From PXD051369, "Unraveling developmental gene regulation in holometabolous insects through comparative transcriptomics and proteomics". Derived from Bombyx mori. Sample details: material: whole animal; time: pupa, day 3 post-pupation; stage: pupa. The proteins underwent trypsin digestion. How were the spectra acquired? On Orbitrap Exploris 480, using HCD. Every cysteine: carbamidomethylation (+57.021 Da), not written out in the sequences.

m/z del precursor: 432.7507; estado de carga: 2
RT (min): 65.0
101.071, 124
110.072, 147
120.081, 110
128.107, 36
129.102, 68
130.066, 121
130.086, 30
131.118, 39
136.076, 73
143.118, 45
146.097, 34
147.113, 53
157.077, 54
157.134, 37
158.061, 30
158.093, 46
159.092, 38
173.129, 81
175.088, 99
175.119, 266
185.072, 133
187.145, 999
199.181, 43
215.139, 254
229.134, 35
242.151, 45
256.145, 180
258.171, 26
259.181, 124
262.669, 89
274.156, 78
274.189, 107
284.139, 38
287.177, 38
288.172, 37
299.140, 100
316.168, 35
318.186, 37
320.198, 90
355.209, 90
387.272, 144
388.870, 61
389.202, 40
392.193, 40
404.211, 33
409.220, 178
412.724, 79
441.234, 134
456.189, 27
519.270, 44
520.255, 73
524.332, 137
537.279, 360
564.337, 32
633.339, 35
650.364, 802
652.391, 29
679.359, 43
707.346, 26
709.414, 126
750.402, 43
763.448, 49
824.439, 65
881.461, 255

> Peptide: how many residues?
7 residues.

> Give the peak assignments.
175.119 y1 +R
409.220 y3 +SF
537.279 y4 +Q
650.364 y5 +L
763.448 y6 +L
215.139 b2 +TL
158.093 y1-NH3
392.193 y3-NH3
519.270 y4-H2O
520.255 y4-NH3
633.339 y5-NH3
187.145 a2
242.151 int LQ
101.071 Q immonium
120.081 F immonium

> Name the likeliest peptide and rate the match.
TLLQSFR
Estimated confidence: 99%